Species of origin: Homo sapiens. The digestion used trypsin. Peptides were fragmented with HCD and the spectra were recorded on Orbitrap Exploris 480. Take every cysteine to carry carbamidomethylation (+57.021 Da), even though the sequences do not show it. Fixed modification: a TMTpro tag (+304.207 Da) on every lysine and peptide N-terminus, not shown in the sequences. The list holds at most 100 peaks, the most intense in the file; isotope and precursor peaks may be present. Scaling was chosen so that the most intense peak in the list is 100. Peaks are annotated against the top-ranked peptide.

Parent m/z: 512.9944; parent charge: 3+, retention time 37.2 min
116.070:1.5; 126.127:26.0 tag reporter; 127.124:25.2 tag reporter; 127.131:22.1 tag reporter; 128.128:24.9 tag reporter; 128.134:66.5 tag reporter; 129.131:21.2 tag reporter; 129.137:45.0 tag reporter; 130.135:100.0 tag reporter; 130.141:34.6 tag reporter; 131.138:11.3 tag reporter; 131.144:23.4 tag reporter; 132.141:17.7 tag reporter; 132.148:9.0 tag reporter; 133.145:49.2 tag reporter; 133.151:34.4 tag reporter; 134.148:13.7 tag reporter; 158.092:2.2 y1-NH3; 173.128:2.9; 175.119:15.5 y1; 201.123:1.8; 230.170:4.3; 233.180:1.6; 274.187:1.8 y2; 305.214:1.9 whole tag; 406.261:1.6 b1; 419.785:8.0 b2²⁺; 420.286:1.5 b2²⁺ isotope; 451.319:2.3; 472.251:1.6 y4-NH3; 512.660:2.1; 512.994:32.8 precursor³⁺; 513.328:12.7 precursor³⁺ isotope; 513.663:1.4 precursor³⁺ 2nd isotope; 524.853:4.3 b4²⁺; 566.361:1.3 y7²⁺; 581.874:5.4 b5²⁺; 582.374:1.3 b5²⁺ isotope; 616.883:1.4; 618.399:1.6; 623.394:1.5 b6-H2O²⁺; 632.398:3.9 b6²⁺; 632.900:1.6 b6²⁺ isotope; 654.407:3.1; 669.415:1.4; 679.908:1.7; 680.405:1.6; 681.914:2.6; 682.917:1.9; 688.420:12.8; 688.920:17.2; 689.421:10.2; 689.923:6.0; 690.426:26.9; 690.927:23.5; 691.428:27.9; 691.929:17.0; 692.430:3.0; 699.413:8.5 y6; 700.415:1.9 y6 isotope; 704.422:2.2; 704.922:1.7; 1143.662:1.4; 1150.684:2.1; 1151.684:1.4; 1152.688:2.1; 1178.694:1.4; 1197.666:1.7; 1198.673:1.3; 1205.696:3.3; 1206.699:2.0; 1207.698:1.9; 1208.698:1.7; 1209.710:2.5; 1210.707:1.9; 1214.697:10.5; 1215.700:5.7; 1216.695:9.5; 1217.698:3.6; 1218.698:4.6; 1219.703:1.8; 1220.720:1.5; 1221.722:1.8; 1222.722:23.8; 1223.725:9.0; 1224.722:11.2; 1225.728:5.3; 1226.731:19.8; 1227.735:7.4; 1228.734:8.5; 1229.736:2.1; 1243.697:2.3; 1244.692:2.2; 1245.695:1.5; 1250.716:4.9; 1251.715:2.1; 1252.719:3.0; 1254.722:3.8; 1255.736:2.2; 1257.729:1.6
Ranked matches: {"TKPLNTVR": "confident"}
Modifications: only the fixed ones | Formula: C56[13C]14H123N15[15N]4O18 | Precursor error: -2.0 ppm | Explained intensity: 64% | Bonds covered: 6 of 7 | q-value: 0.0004 | From protein: Collagen alpha-1(XII) chain (COL12A1, Q99715) | Residues the ladder does not order: P3-L4